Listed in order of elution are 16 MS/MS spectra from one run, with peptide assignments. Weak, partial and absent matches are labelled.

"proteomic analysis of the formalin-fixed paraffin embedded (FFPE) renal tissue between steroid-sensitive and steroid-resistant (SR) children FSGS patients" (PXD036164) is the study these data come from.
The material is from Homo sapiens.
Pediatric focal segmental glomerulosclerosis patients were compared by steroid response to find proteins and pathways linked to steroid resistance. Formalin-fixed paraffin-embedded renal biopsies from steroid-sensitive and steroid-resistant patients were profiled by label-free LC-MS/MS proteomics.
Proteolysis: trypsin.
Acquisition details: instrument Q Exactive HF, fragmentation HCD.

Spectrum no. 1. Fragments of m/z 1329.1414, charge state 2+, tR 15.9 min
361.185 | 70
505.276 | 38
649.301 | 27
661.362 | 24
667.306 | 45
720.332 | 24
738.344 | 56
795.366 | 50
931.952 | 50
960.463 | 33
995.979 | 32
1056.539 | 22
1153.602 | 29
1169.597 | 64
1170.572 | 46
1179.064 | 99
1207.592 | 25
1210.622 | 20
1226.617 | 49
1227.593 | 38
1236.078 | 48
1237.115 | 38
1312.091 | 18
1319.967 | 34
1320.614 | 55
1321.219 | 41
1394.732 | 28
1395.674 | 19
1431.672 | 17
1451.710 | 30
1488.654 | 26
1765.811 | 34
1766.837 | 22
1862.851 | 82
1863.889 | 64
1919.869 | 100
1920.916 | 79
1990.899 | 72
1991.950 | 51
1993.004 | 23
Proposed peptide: unassigned
Neutral mass: 2656.268 Da

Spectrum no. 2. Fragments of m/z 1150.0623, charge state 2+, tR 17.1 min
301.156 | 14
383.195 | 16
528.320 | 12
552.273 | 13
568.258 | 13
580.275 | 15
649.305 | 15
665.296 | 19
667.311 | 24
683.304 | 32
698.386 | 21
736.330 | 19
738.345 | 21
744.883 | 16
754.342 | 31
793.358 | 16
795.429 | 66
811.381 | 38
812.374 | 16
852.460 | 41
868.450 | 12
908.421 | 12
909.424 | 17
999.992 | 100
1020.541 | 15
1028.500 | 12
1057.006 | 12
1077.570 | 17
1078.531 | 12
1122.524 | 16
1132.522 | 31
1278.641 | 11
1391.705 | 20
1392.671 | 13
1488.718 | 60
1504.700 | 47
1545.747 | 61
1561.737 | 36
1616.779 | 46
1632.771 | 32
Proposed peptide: GEGGP[+15.9949]P[+15.9949]GVAGPP[+15.9949]GGSGPAGPP[+15.9949]GPQGVK (70%); another sequence or form (30%)
Neutral mass: 2298.110 Da
Matched peaks:
y5	528.320
y7 +P[+15.9949]G	698.386
y8 +P	795.429
y9 +G	852.460
y11 +PA	1020.541
y12 +G	1077.570
y15 +GGS	1278.641
y16 +P[+15.9949]	1391.705
y17 +P	1488.718
y17++	744.883
y18 +G	1545.747
y19 +A	1616.779
y23++	999.992
y24++ +G	1028.500
y25++ +G	1057.006
b8	683.304
b9 +A	754.342
b11 +GP	908.421
b8-H2O	665.296
b9-H2O	736.330
b10-H2O	793.358
internal-P[+15.9949]P[+15.9949]GV	383.195

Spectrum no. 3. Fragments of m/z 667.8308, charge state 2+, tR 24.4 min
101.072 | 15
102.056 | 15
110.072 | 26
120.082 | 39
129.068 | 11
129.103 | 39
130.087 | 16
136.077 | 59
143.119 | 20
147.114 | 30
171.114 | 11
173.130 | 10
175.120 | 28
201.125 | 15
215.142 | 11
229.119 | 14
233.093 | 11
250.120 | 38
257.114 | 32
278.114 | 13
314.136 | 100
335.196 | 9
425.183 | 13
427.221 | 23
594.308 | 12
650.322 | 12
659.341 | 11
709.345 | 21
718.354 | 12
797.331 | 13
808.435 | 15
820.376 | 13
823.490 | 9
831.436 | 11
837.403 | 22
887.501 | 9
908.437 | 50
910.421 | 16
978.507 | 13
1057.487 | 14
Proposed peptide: [+27.9949]-DLGLAQDSATSTK (85%); another sequence or form (15%)
Calculated mass: 1333.6361 Da | Explained intensity: 50% | Protein match: 3-hydroxyisobutyrate dehydrogenase, mitochondrial (HIBADH, P31937) | Taxon: Homo sapiens | Neutral mass: 1333.647 Da | Order not fixed by the main ion series: D1-L2, S8-T10, S11-T12
Matched peaks:
y1 +K	147.114
y3 +ST	335.196
y6 +SAT	594.308
y7 +D	709.345
y8 +Q	837.403
y9 +A	908.437
b2 +[+27.9949]-DL	257.114
b3 +G	314.136
b4 +L	427.221
y1-H2O	129.103
y1-NH3	130.087
y8-NH3	820.376
a2	229.119
internal-LG-CO	143.119
internal-LG	171.114
imm. Q	101.072

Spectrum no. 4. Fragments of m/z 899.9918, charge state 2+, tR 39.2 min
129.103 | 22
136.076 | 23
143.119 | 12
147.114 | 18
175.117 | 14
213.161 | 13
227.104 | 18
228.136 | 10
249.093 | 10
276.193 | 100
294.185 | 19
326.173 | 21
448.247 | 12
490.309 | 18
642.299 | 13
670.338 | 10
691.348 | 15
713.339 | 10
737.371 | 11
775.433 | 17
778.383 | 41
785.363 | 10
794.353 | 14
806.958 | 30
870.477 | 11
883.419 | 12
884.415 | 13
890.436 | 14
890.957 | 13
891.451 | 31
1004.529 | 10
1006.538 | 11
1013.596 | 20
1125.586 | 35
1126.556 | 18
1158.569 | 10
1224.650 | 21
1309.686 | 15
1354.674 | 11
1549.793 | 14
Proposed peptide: unidentified
Neutral mass: 1797.969 Da

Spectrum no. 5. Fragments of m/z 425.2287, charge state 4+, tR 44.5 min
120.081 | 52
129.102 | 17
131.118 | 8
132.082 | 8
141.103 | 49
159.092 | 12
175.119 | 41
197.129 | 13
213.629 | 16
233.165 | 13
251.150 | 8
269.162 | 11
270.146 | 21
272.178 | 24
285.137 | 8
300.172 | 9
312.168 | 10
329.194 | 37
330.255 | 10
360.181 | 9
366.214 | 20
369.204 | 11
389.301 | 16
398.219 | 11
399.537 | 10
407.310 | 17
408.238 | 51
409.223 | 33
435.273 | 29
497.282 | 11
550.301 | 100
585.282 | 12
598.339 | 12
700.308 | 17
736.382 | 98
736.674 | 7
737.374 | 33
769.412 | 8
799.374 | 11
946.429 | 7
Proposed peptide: LQLFHLFVDSEH[+57.0215]R (75%); another sequence or form (25%)
Neutral mass: 1696.886 Da
Matched peaks:
y1 +R	175.119
y2 +H[+57.0215]	369.204
y4 +SE	585.282
y5 +D	700.308
y6 +V	799.374
y7 +F	946.429
y9+++ +HL	399.537
imm. F	120.081

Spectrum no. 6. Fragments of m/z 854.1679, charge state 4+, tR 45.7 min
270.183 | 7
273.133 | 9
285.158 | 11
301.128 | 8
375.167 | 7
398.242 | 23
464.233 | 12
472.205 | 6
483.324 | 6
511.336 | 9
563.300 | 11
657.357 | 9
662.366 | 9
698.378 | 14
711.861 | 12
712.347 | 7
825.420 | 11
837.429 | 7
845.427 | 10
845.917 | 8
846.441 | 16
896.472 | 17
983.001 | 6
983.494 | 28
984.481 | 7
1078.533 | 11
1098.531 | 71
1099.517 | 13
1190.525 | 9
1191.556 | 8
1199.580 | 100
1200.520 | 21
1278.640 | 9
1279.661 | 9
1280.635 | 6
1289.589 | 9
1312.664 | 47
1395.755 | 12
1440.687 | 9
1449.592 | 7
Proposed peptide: unknown
Neutral mass: 3412.642 Da

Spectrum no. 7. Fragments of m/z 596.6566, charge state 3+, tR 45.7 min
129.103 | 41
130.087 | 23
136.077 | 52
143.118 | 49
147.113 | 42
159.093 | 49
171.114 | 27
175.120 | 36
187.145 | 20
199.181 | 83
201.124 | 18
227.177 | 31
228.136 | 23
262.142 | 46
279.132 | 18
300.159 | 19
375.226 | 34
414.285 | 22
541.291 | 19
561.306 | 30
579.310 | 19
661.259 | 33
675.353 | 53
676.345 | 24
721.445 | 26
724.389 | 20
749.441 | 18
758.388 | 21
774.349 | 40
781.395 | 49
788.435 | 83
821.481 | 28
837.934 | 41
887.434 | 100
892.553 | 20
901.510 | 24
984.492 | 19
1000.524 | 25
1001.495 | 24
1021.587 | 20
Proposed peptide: ILDK[+14.0157]C[+57.0215]NEIINWLDK (65%); ILD[+14.0157]KC[+57.0215]NEIINWLDK (20%); another sequence or form (15%)
The fragments leave the site open.
Protein match: Heat shock cognate 71 kDa protein (HSPA8, P11142) | Taxon: Homo sapiens | Neutral mass: 1786.948 Da
Matched peaks under the best match:
y1 +K	147.113
y2 +D	262.142
y3 +L	375.226
y4 +W	561.306
y5 +N	675.353
y6 +I	788.435
y7 +I	901.510
y12++	781.395
y13++ +L	837.934
b2 +IL	227.177
b6	758.388
b7 +E	887.434
b8 +I	1000.524
y1-H2O	129.103
y1-NH3	130.087
a2	199.181
internal-IN	228.136
imm. W	159.093

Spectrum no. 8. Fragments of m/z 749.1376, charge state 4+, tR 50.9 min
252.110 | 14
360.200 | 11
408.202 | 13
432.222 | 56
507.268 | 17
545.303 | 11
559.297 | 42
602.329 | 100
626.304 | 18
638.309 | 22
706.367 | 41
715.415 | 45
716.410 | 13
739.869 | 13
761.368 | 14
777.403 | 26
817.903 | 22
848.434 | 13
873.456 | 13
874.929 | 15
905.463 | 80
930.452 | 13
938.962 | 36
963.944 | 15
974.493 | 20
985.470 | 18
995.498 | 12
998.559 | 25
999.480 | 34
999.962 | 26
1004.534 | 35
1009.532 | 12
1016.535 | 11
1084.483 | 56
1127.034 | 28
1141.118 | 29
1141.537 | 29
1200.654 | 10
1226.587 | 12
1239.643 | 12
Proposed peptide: NHGVVMPDANK[+14.0157]ENTLNQLVGAAFGAAGQR (50%); NHGVVMPDANKE[+14.0157]NTLNQLVGAAFGAAGQR (20%); NHGVVMPD[+14.0157]ANKENTLNQLVGAAFGAAGQR (15%); another sequence or form (15%)
The fragments leave the site open.
Protein match: Methylmalonate-semialdehyde/malonate-semialdehyde dehydrogenase [acylating], mitochondrial (ALDH6A1, Q02252) | Taxon: Homo sapiens | Neutral mass: 2992.521 Da
Matched peaks under the best match:
y3 +GQR	360.200
y6 +GAA	559.297
y7 +F	706.367
y8 +A	777.403
y9 +A	848.434
y10 +G	905.463
y11 +V	1004.534
b2 +NH	252.110
b4 +GV	408.202
b5 +V	507.268
b6 +M	638.309
b14++	761.368
b15++ +L	817.903
b16++ +N	874.929
b17++ +Q	938.962
b17+++	626.304
b18++ +L	995.498
b17-NH3++	930.452

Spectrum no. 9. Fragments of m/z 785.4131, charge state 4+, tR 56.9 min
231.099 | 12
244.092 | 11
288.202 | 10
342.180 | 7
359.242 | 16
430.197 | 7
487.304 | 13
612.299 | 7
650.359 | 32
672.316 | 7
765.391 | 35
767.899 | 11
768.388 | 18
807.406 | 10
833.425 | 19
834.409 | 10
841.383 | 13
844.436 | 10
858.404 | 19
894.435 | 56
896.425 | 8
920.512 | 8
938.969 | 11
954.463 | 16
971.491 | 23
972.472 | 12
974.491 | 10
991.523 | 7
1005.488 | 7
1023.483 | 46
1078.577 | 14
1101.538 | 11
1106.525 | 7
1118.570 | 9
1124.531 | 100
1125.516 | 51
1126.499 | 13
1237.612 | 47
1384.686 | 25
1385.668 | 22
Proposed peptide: no reliable match
Neutral mass: 3137.623 Da

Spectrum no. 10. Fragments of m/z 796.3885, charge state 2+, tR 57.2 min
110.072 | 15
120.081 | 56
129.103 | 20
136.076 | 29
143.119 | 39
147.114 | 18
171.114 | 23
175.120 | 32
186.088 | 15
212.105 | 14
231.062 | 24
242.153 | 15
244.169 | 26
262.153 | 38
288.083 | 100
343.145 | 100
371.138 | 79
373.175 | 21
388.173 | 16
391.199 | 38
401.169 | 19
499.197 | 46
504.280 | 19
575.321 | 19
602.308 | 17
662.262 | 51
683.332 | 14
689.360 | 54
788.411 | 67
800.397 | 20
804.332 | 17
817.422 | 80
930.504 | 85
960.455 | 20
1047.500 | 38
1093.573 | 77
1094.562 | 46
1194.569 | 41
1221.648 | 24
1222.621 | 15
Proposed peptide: C[+57.0215]GGIQ[-17.0265]YLQNAIESR (45%); another sequence or form (55%)
Neutral mass: 1590.762 Da
Matched peaks:
y1 +R	175.120
y2 +S	262.153
y3 +E	391.199
y4 +I	504.280
y5 +A	575.321
y6 +N	689.360
y7 +Q	817.422
y8 +L	930.504
y9 +Y	1093.573
b4	388.173
b5 +Q[-17.0265]	499.197
b6 +Y	662.262
y7-NH3	800.397
imm. Y	136.076

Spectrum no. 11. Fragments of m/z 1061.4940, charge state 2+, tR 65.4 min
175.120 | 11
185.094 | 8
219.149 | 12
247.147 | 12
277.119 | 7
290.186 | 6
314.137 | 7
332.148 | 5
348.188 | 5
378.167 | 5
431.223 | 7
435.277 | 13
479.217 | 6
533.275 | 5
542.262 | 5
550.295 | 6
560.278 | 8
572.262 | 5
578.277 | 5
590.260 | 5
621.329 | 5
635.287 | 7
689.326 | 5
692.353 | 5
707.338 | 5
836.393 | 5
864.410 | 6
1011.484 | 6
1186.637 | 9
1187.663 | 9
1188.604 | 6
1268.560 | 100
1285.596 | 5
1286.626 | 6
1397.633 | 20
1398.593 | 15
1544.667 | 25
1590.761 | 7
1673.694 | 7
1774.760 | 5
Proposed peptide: FVTTEFEPC[+57.0215]FD[+57.0215]AADFIR (75%); another sequence or form (25%)
Neutral mass: 2120.973 Da
Matched peaks:
y1 +R	175.120
y4 +DFI	550.295
y5 +A	621.329
y7 +D[+57.0215]A	864.410
y8 +F	1011.484
y10 +PC[+57.0215]	1268.560
y12 +FE	1544.667
y13 +E	1673.694
y14 +T	1774.760
b2 +FV	247.147
b3 +T	348.188
b5 +TE	578.277
y4-NH3	533.275
b4-H2O	431.223
b6-H2O	707.338
a2	219.149

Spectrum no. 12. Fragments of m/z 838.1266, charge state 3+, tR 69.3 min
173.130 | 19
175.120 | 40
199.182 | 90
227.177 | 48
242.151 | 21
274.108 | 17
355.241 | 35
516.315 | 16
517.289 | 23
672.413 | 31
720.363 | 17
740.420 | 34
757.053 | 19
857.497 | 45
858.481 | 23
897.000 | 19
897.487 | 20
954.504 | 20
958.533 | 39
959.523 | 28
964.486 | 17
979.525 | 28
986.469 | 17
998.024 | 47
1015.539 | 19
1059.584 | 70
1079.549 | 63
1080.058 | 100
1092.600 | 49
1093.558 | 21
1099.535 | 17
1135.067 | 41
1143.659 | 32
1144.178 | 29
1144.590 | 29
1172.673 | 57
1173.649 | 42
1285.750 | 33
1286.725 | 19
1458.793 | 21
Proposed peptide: LLQYSDALEH[+57.0215]LLTTGQGVVLER (90%)
Calculated mass: 2511.3333 Da | Explained intensity: 61% | Protein match: NADH dehydrogenase [ubiquinone] 1 alpha subcomplex subunit 10, mitochondrial (NDUFA10, O95299) | Taxon: Homo sapiens | Neutral mass: 2511.358 Da | Order not fixed by the main ion series: A7-E9, G15-Q16, G17-V18, V19-E21
Matched peaks:
y1 +R	175.120
y4 +VLE	516.315
y6 +GV	672.413
y8 +GQ	857.497
y9 +T	958.533
y10 +T	1059.584
y11 +L	1172.673
y12 +L	1285.750
y13++ +H[+57.0215]	740.420
y16++ +ALE	897.000
y17++ +D	954.504
y18++ +S	998.024
y19++ +Y	1079.549
b2 +LL	227.177
b6	720.363
y20-NH3++	1135.067
a2	199.182
internal-LQ	242.151
y19++ isotope	1080.058

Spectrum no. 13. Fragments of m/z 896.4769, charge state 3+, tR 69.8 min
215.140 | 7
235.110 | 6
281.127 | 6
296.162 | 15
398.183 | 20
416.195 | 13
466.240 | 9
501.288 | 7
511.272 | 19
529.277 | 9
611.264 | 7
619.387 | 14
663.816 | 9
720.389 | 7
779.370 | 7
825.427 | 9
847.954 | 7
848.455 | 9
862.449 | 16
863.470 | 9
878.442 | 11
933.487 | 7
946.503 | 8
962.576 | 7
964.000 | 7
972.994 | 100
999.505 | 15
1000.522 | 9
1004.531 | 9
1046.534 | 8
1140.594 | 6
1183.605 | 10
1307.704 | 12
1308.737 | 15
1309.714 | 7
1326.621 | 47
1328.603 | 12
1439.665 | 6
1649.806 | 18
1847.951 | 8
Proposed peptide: unassigned
Neutral mass: 2686.409 Da

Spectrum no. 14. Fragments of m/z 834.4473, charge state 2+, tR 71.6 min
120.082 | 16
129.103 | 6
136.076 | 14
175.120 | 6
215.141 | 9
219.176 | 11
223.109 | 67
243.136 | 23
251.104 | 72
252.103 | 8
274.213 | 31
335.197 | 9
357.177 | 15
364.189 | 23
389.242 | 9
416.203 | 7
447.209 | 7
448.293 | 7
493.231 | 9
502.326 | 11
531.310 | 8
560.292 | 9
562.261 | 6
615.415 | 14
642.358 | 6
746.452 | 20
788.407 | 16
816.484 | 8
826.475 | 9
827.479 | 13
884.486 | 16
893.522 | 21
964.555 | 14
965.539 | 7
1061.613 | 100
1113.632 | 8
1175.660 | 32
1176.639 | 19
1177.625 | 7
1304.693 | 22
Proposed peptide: no peptide assigned
Neutral mass: 1666.880 Da

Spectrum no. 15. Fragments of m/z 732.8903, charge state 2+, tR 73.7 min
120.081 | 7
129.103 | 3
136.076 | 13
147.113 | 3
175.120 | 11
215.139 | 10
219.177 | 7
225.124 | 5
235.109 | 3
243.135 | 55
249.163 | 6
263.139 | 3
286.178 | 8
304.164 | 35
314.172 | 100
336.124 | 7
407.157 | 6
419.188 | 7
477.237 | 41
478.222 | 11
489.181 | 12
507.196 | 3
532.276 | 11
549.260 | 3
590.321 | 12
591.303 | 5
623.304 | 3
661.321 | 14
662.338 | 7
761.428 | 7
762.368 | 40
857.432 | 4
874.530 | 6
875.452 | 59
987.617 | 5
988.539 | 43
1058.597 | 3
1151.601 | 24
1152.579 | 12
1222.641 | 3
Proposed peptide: [+27.9949]-TLAYIITELDER (90%)
Calculated mass: 1463.7508 Da | Explained intensity: 80% | Protein match: V-type proton ATPase subunit D (ATP6V1D, Q9Y5K8) | Taxon: Homo sapiens | Neutral mass: 1463.766 Da | Order not fixed by the main ion series: T1-L2
Matched peaks:
y1 +R	175.120
y2 +E	304.164
y3 +D	419.188
y4 +L	532.276
y5 +E	661.321
y6 +T	762.368
y7 +I	875.452
y8 +I	988.539
y9 +Y	1151.601
y10 +A	1222.641
b2 +[+27.9949]-TL	243.135
b3 +A	314.172
b4 +Y	477.237
b5 +I	590.321
b2-H2O	225.124
a2	215.139
a3	286.178
internal-AY	235.109
imm. Y	136.076

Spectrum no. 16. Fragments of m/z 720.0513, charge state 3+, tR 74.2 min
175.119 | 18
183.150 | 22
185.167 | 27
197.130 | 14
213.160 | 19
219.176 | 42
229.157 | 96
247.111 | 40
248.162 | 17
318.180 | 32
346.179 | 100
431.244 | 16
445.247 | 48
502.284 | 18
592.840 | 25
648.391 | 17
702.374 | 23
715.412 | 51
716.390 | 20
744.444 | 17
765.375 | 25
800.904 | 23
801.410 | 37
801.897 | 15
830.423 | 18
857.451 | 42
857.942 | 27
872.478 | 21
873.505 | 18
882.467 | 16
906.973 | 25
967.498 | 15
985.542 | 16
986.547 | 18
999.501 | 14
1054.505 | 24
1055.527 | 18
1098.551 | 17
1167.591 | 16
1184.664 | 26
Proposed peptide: [+27.9949]-AFVVLASQFLSHDPEQLTK (85%); another sequence or form (15%)
Calculated mass: 2157.1106 Da | Explained intensity: 53% | Protein match: Acyl-coenzyme A synthetase ACSM2A, mitochondrial (ACSM2A, Q08AH3) | Taxon: Homo sapiens | Neutral mass: 2157.132 Da | Order not fixed by the main ion series: A1-F2, Q8-F9, P14-L17, T18-K19
Matched peaks:
y2 +TK	248.162
y6	715.412
y7 +D	830.423
y8 +H	967.498
y9 +S	1054.505
y10 +L	1167.591
y13++ +SQF	765.375
y14++ +A	800.904
y15++ +L	857.451
y16++ +V	906.973
b2 +[+27.9949]-AF	247.111
b3 +V	346.179
b4 +V	445.247
b7 +LAS	716.390
a3	318.180
internal-VL-CO	185.167
internal-VL	213.160
y14++ isotope	801.410